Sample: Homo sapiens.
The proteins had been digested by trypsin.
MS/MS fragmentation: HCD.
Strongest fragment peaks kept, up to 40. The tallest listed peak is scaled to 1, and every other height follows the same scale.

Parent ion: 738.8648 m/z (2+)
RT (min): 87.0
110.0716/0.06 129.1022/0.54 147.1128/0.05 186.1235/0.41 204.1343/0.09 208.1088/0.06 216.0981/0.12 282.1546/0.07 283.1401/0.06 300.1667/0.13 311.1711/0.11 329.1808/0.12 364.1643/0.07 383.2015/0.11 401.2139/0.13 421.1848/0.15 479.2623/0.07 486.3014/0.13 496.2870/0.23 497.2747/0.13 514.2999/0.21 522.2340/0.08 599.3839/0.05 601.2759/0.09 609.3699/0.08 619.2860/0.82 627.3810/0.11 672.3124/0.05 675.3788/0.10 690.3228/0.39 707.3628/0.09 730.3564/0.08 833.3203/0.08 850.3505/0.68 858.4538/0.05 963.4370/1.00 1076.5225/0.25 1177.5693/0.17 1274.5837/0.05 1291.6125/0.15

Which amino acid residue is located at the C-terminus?
Lysine [K].

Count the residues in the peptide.
The peptide has 14 residues.

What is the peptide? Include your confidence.
* GKNTIIC(cam)APTGC(cam)GK (99%)

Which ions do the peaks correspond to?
[(129.10, "y1-18"), (147.11, "y1"), (186.12, "b2"), (204.13, "y2"), (216.10, "internal NT"), (282.15, "b3-18"), (283.14, "b3-17"), (300.17, "b3"), (311.17, "internal NTI-18"), (329.18, "internal NTI"), (364.16, "y3"), (383.20, "b4-18"), (401.21, "b4"), (421.18, "y4"), (486.30, "a5"), (496.29, "b5-18"), (497.27, "b5-17"), (514.30, "b5"), (522.23, "y5"), (599.38, "a6"), (601.28, "y6-18"), (609.37, "b6-18"), (619.29, "y6"), (627.38, "b6"), (672.31, "y7-18"), (690.32, "y7"), (730.36, "p-17^2"), (833.32, "y8-17"), (850.35, "y8"), (858.45, "b8"), (963.44, "y9"), (1076.52, "y10"), (1177.57, "y11"), (1274.58, "y12-17"), (1291.61, "y12")]

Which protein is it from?
Antiviral innate immune response receptor RIG-I (RIGI, O95786), residues 257 to 270.

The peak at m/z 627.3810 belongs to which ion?
It is b6 at m/z 627.3810: the first 6 residues (GKNTII), charge 1+.

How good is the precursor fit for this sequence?
Computed m/z 738.8685, giving -5.0 ppm error.

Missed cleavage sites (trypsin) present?
1 (after K2).